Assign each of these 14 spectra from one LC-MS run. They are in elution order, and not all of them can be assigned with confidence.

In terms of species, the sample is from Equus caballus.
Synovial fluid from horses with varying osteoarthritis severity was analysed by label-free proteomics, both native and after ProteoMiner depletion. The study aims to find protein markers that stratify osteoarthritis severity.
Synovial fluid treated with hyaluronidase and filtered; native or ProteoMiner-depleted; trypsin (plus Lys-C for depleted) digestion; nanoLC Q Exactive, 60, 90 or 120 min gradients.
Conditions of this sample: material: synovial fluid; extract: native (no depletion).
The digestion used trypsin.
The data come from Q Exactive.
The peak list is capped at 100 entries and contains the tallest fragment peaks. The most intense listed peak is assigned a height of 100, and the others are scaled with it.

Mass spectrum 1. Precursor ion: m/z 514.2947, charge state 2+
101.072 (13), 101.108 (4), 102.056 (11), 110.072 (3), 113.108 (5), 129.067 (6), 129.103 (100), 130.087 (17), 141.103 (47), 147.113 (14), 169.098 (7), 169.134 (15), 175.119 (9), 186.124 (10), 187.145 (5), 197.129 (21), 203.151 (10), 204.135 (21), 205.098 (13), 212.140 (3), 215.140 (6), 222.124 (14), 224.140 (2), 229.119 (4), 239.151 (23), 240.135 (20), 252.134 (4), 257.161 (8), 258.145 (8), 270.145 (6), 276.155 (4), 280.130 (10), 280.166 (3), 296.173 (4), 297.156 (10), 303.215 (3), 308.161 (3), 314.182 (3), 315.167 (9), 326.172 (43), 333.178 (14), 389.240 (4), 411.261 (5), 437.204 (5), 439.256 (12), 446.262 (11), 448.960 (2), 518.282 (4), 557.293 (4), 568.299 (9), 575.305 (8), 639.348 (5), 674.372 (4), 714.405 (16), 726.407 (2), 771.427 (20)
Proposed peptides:
1) KQPVE[Carbamidomethyl]IEK - long shot
2) KQPVEIE[Carbamidomethyl]K - long shot
3) K[Carbamidomethyl]QPVEIEK - long shot
4) [Carbamidomethyl]-KQPVEIEK - long shot
Assignments for the first candidate: 147.113 is y1, 276.155 is y2, 389.240 is y3, 575.305 is y4, 674.372 is y5, 771.427 is y6, 257.161 is b2, 639.348 is b5, 129.103 is y1-H2O, 130.087 is y1-NH3, 258.145 is y2-H2O, 557.293 is y4-H2O, 239.151 is b2-H2O, 240.135 is b2-NH3, 101.108 is a1, 101.072 is imm(Q), 102.056 is imm(E)

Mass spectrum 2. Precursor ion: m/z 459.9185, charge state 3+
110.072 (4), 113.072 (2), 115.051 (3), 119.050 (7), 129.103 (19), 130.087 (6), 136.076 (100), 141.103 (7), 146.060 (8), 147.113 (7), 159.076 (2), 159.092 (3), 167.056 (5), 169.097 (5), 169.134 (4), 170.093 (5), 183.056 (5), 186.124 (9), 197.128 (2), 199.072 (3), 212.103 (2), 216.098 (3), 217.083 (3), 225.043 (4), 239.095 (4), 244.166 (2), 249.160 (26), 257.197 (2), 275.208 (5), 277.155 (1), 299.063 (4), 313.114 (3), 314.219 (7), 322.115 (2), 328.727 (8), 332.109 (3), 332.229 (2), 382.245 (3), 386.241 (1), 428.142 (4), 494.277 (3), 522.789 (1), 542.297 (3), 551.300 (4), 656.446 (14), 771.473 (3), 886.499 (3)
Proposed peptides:
1) YLGGTDDPVK[Carbamidomethyl]KK - toss-up
2) YLGGTDDPVKK[Carbamidomethyl]K - long shot
Assignments for the first candidate: 147.113 is y1, 275.208 is y2, 656.446 is y5, 328.727 is y5 2+, 771.473 is y6, 386.241 is y6 2+, 886.499 is y7, 494.277 is y8 2+, 522.789 is y9 2+, 551.300 is y10 2+, 277.155 is b2, 129.103 is y1-H2O, 130.087 is y1-NH3, 257.197 is y2-H2O, 542.297 is y10-H2O 2+, 249.160 is a2, 115.051 is GG internal, 159.076 is GT internal, 169.134 is PV-CO internal, 197.128 is PV internal, 199.072 is TD-H2O internal, 216.098 is GGT internal, 217.083 is TD internal, 314.219 is K[Carbamidomethyl]K internal, 332.109 is TDD internal, 382.245 is PVK[Carbamidomethyl] internal, 136.076 is imm(Y)

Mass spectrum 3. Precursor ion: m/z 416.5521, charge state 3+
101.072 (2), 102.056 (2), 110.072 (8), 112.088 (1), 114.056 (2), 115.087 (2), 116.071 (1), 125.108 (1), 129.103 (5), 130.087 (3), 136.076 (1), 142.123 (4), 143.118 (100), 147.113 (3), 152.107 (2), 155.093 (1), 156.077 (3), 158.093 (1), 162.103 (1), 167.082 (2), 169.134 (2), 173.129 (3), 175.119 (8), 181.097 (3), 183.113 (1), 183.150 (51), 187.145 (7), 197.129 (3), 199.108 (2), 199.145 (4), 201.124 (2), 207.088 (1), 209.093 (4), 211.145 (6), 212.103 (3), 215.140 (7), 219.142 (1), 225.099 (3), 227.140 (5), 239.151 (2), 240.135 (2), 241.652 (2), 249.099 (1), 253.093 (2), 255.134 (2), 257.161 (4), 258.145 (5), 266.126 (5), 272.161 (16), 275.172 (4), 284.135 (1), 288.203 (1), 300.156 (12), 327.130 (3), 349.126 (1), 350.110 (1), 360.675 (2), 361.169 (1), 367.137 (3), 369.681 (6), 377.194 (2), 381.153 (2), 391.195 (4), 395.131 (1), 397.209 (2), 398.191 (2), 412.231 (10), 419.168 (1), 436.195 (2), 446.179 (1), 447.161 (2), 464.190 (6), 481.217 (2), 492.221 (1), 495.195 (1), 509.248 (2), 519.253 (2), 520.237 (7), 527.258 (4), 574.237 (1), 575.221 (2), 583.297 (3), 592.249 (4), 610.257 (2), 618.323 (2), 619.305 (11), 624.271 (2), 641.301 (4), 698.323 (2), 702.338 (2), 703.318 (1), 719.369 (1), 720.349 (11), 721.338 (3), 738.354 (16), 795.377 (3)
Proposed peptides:
1) [Carbamidomethyl]-IEPIPDNHQK - likely
2) IE[Carbamidomethyl]PIPDNHQK - long shot
Assignments for the first candidate: 147.113 is y1, 275.172 is y2, 412.231 is y3, 641.301 is y5, 738.354 is y6, 369.681 is y6 2+, 300.156 is b2, 397.209 is b3, 129.103 is y1-H2O, 130.087 is y1-NH3, 257.161 is y2-H2O, 258.145 is y2-NH3, 509.248 is y4-NH3, 624.271 is y5-NH3, 720.349 is y6-H2O, 360.675 is y6-H2O 2+, 361.169 is y6-NH3 2+, 143.118 is a1, 272.161 is a2, 183.150 is PI-CO internal, 211.145 is PI internal, 266.126 is HQ internal, 327.130 is PDN internal, 367.137 is DNH internal, 464.190 is PDNH internal, 495.195 is DNHQ internal, 592.249 is PDNHQ internal, 101.072 is imm(Q), 102.056 is imm(E), 110.072 is imm(H)

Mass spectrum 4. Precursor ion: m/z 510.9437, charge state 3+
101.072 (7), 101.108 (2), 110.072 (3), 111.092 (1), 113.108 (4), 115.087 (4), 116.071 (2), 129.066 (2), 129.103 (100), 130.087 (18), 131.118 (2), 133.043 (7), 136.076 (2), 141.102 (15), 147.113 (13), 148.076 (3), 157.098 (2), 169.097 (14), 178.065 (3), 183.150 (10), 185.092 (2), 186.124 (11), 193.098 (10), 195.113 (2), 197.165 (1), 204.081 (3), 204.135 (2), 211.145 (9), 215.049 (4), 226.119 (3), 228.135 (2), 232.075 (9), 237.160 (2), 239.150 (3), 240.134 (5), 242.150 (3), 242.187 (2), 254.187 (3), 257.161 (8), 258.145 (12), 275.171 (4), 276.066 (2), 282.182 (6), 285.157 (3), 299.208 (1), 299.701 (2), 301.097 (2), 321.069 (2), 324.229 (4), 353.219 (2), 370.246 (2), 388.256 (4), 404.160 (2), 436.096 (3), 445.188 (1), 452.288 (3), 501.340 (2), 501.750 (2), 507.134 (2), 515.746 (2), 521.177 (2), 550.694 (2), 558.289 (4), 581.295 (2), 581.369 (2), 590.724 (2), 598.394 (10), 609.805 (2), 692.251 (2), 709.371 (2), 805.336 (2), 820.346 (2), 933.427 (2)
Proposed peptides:
1) LK[Carbamidomethyl]AC[Carbamidomethyl]C[Carbamidomethyl]DKPLLQK - toss-up
2) [Carbamidomethyl]-LKAC[Carbamidomethyl]C[Carbamidomethyl]DKPLLQK - long shot
Assignments for the first candidate: 147.113 is y1, 275.171 is y2, 388.256 is y3, 501.340 is y4, 598.394 is y5, 299.701 is y5 2+, 581.295 is y9 2+, 709.371 is y11 2+, 299.208 is b2, 370.246 is b3, 805.336 is b6, 933.427 is b7, 515.746 is b8 2+, 129.103 is y1-H2O, 130.087 is y1-NH3, 257.161 is y2-H2O, 258.145 is y2-NH3, 581.369 is y5-NH3, 282.182 is b2-NH3, 141.102 is b2-H2O 2+, 353.219 is b3-NH3, 324.229 is PLL internal, 404.160 is C[Carbamidomethyl]DK internal, 436.096 is C[Carbamidomethyl]C[Carbamidomethyl]D internal, 452.288 is PLLQ internal, 507.134 is AC[Carbamidomethyl]C[Carbamidomethyl]D internal, 101.072 is imm(Q), 101.108 is imm(K), 133.043 is imm(C(cam))

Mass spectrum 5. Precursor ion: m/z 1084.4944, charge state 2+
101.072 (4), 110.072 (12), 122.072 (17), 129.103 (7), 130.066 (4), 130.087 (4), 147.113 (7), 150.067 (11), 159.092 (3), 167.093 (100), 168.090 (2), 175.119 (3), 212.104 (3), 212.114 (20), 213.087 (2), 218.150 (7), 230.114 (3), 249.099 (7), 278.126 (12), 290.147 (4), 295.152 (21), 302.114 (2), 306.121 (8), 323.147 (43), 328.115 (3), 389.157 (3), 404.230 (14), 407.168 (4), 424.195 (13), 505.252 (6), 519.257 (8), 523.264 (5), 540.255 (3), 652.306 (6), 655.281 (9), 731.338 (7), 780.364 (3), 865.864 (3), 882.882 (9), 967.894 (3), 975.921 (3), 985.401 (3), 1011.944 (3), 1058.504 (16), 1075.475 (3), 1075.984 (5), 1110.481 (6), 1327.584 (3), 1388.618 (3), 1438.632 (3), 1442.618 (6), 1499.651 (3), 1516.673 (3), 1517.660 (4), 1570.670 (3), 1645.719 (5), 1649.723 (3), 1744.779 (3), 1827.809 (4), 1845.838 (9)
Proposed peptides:
1) [Carbamidomethyl]-HQTVEQNTDGRNPDDWAK - long shot
2) H[Carbamidomethyl]QTVEQNTDGRNPDDWAK - long shot
Assignments for the first candidate: 147.113 is y1, 218.150 is y2, 404.230 is y3, 519.257 is y4, 731.338 is y6, 1058.504 is y9, 1388.618 is y12, 1516.673 is y13, 1645.719 is y14, 1744.779 is y15, 1845.838 is y16, 323.147 is b2, 424.195 is b3, 523.264 is b4, 652.306 is b5, 780.364 is b6, 1110.481 is b9, 1649.723 is b14, 882.882 is b15 2+, 975.921 is b16 2+, 129.103 is y1-H2O, 130.087 is y1-NH3, 1499.651 is y13-NH3, 306.121 is b2-NH3, 407.168 is b3-NH3, 505.252 is b4-H2O, 167.093 is a1, 295.152 is a2, 1075.984 is prec-NH3 2+, 212.104 is NP internal, 213.087 is PD internal, 230.114 is QT internal, 302.114 is DW internal, 328.115 is PDD internal, 101.072 is imm(Q), 110.072 is imm(H), 159.092 is imm(W)

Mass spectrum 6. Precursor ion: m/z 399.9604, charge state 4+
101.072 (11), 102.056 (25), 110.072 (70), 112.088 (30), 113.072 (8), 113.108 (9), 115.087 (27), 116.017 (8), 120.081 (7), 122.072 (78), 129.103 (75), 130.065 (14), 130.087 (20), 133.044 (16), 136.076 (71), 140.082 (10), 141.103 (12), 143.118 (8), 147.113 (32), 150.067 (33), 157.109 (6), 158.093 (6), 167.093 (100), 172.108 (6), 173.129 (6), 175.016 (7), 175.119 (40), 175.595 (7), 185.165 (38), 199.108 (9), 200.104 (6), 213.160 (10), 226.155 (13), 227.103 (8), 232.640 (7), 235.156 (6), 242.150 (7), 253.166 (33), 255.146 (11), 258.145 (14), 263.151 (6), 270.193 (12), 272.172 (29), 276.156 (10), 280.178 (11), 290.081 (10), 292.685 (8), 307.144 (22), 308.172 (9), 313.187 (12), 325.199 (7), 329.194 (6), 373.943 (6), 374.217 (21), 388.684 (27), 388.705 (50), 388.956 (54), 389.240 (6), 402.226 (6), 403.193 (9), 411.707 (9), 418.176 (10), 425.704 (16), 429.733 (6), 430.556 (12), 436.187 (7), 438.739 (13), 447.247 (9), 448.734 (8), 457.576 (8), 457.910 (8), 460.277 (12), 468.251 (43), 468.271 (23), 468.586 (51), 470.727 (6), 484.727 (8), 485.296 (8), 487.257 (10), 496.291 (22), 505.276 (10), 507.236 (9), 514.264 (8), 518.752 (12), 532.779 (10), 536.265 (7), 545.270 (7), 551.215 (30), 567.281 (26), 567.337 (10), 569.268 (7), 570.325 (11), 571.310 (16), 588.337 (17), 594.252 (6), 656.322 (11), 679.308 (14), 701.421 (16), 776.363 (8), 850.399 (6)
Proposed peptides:
1) [Carbamidomethyl]-HLRPC[Carbamidomethyl]EYVGRPR - toss-up
2) H[Carbamidomethyl]LRPC[Carbamidomethyl]EYVGRPR - long shot
Assignments for the first candidate: 175.119 is y1, 272.172 is y2, 485.296 is y4, 292.685 is y5 2+, 374.217 is y6 2+, 438.739 is y7 2+, 518.752 is y8 2+, 567.281 is y9 2+, 430.556 is y10 3+, 468.251 is y11 3+, 308.172 is b2, 232.640 is b3 2+, 850.399 is b6, 425.704 is b6 2+, 507.236 is b7 2+, 157.109 is y1-H2O, 158.093 is y1-NH3, 255.146 is y2-NH3, 468.271 is y4-NH3, 567.337 is y5-NH3, 429.733 is y7-H2O 2+, 447.247 is b3-NH3, 167.093 is a1, 280.178 is a2, 102.056 is imm(E), 110.072 is imm(H), 112.088 is imm(R-NH3), 133.044 is imm(C(cam)), 136.076 is imm(Y), 468.586 is y11 3+ isotope

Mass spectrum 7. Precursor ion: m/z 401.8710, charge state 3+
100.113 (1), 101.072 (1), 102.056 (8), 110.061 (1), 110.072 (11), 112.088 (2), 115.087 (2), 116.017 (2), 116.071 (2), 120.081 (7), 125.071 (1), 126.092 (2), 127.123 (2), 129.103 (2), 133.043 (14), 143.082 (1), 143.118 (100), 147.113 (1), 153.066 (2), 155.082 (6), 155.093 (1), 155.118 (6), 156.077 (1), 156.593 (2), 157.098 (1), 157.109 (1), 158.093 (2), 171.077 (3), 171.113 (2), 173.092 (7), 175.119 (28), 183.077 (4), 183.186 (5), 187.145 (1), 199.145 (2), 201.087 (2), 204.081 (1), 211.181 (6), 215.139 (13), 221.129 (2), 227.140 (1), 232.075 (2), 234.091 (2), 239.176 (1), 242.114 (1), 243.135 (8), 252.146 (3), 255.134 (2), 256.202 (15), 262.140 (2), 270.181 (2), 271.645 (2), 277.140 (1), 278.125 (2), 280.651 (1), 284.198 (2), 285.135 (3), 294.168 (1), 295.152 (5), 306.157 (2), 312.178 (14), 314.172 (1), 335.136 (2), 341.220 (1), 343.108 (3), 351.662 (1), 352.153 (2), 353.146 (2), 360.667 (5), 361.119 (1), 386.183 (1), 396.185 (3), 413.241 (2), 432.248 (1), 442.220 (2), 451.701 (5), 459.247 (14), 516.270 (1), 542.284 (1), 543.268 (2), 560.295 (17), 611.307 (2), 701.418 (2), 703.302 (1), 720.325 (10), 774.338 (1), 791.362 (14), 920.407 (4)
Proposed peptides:
1) [Carbamidomethyl]-LLEAC[Carbamidomethyl]TFHR - very likely
Formula: C52H82N16O15S; Mass error: +3.8 ppm; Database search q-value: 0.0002
Assignments: 175.119 is y1, 312.178 is y2, 156.593 is y2 2+, 459.247 is y3, 560.295 is y4, 280.651 is y4 2+, 720.325 is y5, 360.667 is y5 2+, 791.362 is y6, 396.185 is y6 2+, 920.407 is y7, 171.113 is b1, 284.198 is b2, 413.241 is b3, 157.109 is y1-H2O, 158.093 is y1-NH3, 294.168 is y2-H2O, 295.152 is y2-NH3, 442.220 is y3-NH3, 542.284 is y4-H2O, 543.268 is y4-NH3, 271.645 is y4-H2O 2+, 703.302 is y5-NH3, 351.662 is y5-H2O 2+, 352.153 is y5-NH3 2+, 774.338 is y6-NH3, 451.701 is y7-H2O 2+, 143.118 is a1, 256.202 is a2, 173.092 is EA-CO internal, 183.077 is EA-H2O internal, 201.087 is EA internal, 204.081 is AC[Carbamidomethyl]-CO internal, 215.139 is LE-CO internal, 232.075 is AC[Carbamidomethyl] internal, 243.135 is LE internal, 285.135 is FH internal, 314.172 is LEA internal, 343.108 is EAC[Carbamidomethyl]-H2O internal, 361.119 is EAC[Carbamidomethyl] internal, 386.183 is TFH internal, 102.056 is imm(E), 110.072 is imm(H), 112.088 is imm(R-NH3), 120.081 is imm(F), 133.043 is imm(C(cam))

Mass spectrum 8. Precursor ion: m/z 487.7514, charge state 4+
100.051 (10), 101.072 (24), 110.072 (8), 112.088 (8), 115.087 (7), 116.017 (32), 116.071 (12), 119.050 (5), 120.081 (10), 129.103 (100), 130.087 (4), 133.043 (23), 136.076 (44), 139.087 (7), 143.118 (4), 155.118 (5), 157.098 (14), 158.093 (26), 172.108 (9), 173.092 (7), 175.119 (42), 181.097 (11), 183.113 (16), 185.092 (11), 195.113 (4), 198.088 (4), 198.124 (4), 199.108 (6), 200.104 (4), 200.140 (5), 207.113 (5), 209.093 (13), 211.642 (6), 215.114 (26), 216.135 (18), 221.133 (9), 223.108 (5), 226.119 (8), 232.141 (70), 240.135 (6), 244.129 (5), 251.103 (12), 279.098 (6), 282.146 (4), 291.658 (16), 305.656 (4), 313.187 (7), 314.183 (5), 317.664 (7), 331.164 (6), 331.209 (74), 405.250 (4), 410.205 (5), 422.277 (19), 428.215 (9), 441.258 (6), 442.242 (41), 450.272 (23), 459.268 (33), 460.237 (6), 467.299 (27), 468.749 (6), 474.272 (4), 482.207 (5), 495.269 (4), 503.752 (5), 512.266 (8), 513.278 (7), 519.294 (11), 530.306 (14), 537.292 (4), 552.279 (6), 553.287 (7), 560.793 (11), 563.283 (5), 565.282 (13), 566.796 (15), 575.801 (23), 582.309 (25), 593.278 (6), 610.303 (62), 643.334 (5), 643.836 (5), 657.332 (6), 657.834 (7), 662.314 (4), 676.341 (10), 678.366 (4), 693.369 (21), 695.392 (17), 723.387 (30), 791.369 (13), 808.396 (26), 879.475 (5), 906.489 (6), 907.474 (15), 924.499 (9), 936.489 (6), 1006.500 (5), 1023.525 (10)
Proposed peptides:
1) KDHRDNLEFFLSN[Deamidated]VGR - long shot
2) KDHRDNLEFFLSNVGR as its M+1 isotope - long shot
3) KDHRDN[Deamidated]LEFFLSNVGR - long shot
Assignments for the first candidate: 175.119 is y1, 232.141 is y2, 331.209 is y3, 244.129 is b2, 537.292 is b4, 158.093 is y1-NH3, 215.114 is y2-NH3, 314.183 is y3-NH3, 226.119 is b2-H2O, 216.135 is a2, 110.072 is imm(H), 112.088 is imm(R-NH3), 120.081 is imm(F)

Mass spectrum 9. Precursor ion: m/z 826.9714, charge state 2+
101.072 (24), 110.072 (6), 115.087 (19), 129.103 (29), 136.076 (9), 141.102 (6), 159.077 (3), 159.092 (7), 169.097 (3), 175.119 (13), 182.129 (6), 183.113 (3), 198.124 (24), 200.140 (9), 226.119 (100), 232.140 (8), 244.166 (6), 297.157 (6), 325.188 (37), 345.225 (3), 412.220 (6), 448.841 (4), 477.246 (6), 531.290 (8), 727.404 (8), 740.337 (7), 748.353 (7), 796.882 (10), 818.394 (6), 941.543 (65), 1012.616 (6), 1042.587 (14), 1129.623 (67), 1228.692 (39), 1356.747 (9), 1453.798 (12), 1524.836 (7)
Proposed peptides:
1) KAPQVSTPTLVE[Carbamidomethyl]IGR - very likely
Formula: C72H125N21O23; Mass error: +1.5 ppm; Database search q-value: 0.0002; Protein's organism: Equus caballus
Assignments: 175.119 is y1, 232.140 is y2, 345.225 is y3, 531.290 is y4, 941.543 is y8, 1042.587 is y9, 1129.623 is y10, 1228.692 is y11, 1356.747 is y12, 1453.798 is y13, 727.404 is y13 2+, 1524.836 is y14, 200.140 is b2, 182.129 is b2-H2O, 183.113 is b2-NH3, 141.102 is AP-CO internal, 169.097 is AP internal, 198.124 is PQ-CO internal, 226.119 is PQ internal, 297.157 is APQ internal, 325.188 is PQV internal, 412.220 is PQVS internal, 101.072 is imm(Q)

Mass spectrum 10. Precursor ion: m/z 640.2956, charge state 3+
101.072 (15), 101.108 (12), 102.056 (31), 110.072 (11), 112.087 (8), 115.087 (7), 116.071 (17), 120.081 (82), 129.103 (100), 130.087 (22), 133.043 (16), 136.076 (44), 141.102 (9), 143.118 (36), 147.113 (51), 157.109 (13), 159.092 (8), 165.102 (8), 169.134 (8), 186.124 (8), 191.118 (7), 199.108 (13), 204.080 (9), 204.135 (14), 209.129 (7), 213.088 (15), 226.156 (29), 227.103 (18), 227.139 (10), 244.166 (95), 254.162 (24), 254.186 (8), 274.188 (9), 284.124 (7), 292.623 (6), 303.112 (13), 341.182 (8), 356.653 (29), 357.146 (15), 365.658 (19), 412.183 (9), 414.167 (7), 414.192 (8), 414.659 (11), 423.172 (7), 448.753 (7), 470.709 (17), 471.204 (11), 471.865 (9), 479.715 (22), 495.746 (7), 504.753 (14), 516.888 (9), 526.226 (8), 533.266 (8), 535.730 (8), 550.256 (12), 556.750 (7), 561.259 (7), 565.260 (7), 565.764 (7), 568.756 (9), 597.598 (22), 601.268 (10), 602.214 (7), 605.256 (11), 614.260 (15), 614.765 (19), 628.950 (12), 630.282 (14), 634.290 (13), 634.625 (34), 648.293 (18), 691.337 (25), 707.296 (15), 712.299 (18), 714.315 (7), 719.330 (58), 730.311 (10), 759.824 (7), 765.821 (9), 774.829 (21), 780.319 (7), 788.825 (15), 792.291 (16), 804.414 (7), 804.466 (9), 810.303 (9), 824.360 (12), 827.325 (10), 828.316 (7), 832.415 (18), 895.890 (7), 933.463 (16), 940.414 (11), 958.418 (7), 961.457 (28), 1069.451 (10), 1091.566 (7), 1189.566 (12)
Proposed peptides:
1) RPC[Carbamidomethyl]FSALELDEGYVPK with a calcium ion in place of two protons (+37.947 Da) (unlocalised) - very likely
Protein's organism: Equus caballus
Assignments: 147.113 is y1, 244.166 is y2, 730.311 is y6, 365.658 is y6 2+, 423.172 is y7 2+, 958.418 is y8, 479.715 is y8 2+, 254.162 is b2, 414.192 is b3, 561.259 is b4, 648.293 is b5, 719.330 is b6, 832.415 is b7, 961.457 is b8, 1189.566 is b10, 707.296 is b12 2+, 788.825 is b13 2+, 129.103 is y1-H2O, 130.087 is y1-NH3, 226.156 is y2-H2O, 227.139 is y2-NH3, 712.299 is y6-H2O, 356.653 is y6-H2O 2+, 357.146 is y6-NH3 2+, 827.325 is y7-H2O, 828.316 is y7-NH3, 414.167 is y7-H2O 2+, 414.659 is y7-NH3 2+, 940.414 is y8-H2O, 470.709 is y8-H2O 2+, 471.204 is y8-NH3 2+, 1069.451 is y9-H2O, 824.360 is y14-H2O 2+, 630.282 is b5-H2O, 780.319 is b13-NH3 2+, 533.266 is a4, 691.337 is a6, 933.463 is a8, 634.290 is prec-H2O 3+, 634.625 is prec-NH3 3+, 101.108 is imm(K), 102.056 is imm(E), 112.087 is imm(R-NH3), 120.081 is imm(F), 133.043 is imm(C(cam)), 136.076 is imm(Y)

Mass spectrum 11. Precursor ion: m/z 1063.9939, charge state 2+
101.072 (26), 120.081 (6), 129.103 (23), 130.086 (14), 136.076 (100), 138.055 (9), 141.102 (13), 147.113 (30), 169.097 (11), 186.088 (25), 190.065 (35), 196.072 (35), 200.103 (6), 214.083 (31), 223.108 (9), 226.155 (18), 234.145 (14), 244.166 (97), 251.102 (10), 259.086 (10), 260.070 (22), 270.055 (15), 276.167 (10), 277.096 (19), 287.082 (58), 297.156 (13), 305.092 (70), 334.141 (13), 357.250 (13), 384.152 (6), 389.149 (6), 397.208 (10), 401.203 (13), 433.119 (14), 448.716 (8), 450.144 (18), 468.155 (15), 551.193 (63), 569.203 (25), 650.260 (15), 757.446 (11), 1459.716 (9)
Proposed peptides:
1) [Carbamidomethyl]-C[Carbamidomethyl]SYTVDAQC[Carbamidomethyl]IDGTIEIPK - toss-up
Assignments: 147.113 is y1, 244.166 is y2, 357.250 is y3, 757.446 is y7, 1459.716 is y13, 305.092 is b2, 468.155 is b3, 569.203 is b4, 129.103 is y1-H2O, 130.086 is y1-NH3, 226.155 is y2-H2O, 287.082 is b2-H2O, 450.144 is b3-H2O, 551.193 is b4-H2O, 650.260 is b5-H2O, 190.065 is a1, 277.096 is a2, 200.103 is AQ internal, 223.108 is SY-CO internal, 251.102 is SY internal, 389.149 is C[Carbamidomethyl]ID internal, 401.203 is GTIE internal, 101.072 is imm(Q), 136.076 is imm(Y)

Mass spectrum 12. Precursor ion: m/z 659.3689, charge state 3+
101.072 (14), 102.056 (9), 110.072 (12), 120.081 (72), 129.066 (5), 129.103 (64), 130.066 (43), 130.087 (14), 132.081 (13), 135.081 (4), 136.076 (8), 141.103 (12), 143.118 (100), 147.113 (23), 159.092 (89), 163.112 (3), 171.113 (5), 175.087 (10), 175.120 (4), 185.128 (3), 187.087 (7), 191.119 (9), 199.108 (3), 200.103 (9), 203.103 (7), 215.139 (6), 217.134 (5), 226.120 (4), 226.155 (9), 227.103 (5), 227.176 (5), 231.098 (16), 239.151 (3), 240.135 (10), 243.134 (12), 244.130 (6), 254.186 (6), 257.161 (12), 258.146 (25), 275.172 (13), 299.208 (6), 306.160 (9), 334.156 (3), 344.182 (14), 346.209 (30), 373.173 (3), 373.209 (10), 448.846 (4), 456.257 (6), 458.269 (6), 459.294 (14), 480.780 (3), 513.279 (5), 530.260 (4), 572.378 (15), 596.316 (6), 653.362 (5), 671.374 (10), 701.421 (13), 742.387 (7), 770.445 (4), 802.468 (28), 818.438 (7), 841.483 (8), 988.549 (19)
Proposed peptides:
1) [Carbamidomethyl]-LKDKEVAFWTELLAQK - likely
2) LK[Carbamidomethyl]DKEVAFWTELLAQK - long shot
Protein's organism: Equus caballus
Assignments for the first candidate: 147.113 is y1, 275.172 is y2, 346.209 is y3, 459.294 is y4, 572.378 is y5, 701.421 is y6, 802.468 is y7, 653.362 is y11 2+, 171.113 is b1, 299.208 is b2, 671.374 is b5, 770.445 is b6, 841.483 is b7, 988.549 is b8, 129.103 is y1-H2O, 130.087 is y1-NH3, 257.161 is y2-H2O, 258.146 is y2-NH3, 141.103 is b2-H2O 2+, 199.108 is b3-NH3 2+, 143.118 is a1, 185.128 is LA internal, 200.103 is AQ internal, 203.103 is TE-CO internal, 215.139 is EL-CO internal, 227.176 is LL internal, 231.098 is TE internal, 243.134 is EL internal, 244.130 is KD internal, 306.160 is FW-CO internal, 334.156 is FW internal, 344.182 is TEL internal, 373.173 is DKE internal, 530.260 is WTEL internal, 101.072 is imm(Q), 102.056 is imm(E), 120.081 is imm(F), 159.092 is imm(W)

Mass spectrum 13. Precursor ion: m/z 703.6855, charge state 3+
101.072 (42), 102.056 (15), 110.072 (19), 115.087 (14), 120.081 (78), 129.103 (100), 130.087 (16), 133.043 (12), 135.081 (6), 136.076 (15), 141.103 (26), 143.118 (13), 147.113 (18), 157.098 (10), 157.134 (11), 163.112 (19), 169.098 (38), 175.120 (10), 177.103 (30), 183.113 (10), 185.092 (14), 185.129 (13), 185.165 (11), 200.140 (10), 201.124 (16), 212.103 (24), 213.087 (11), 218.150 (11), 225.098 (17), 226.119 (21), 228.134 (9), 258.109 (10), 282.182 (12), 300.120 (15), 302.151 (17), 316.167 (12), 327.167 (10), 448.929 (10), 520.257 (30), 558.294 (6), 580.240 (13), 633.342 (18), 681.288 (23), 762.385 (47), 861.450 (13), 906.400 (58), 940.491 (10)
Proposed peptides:
1) [Carbamidomethyl]-FPFALEVQTLPQTC[Carbamidomethyl]EGSK - likely
Assignments: 147.113 is y1, 580.240 is y5, 681.288 is y6, 906.400 is y8, 302.151 is b2, 520.257 is b4, 633.342 is b5, 762.385 is b6, 861.450 is b7, 129.103 is y1-H2O, 130.087 is y1-NH3, 177.103 is a1, 316.167 is PFA internal, 327.167 is PQT internal, 558.294 is PFALE internal, 101.072 is imm(Q), 102.056 is imm(E), 120.081 is imm(F), 133.043 is imm(C(cam))

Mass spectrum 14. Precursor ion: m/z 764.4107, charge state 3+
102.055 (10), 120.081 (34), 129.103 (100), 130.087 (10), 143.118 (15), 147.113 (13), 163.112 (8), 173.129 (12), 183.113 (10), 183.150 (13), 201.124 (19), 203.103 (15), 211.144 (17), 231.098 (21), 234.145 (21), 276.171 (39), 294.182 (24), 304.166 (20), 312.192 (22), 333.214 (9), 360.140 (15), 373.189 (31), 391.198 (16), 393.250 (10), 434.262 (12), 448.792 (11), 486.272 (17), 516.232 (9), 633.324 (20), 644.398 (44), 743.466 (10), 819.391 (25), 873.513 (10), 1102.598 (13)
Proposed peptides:
1) [Carbamidomethyl]-VFSLEADLSGITEEVPLTVSK - likely
Assignments: 147.113 is y1, 234.145 is y2, 333.214 is y3, 434.262 is y4, 644.398 is y6, 743.466 is y7, 1102.598 is y10, 304.166 is b2, 391.198 is b3, 633.324 is b5, 819.391 is b7, 130.087 is y1-NH3, 373.189 is b3-H2O, 486.272 is b4-H2O, 129.103 is a1, 276.171 is a2, 173.129 is SL-CO internal, 183.113 is SL-H2O internal, 183.150 is PL-CO internal, 201.124 is SL internal, 203.103 is TE-CO internal, 211.144 is PL internal, 231.098 is TE internal, 294.182 is PLT-H2O internal, 312.192 is PLT internal, 360.140 is TEE internal, 102.055 is imm(E), 120.081 is imm(F)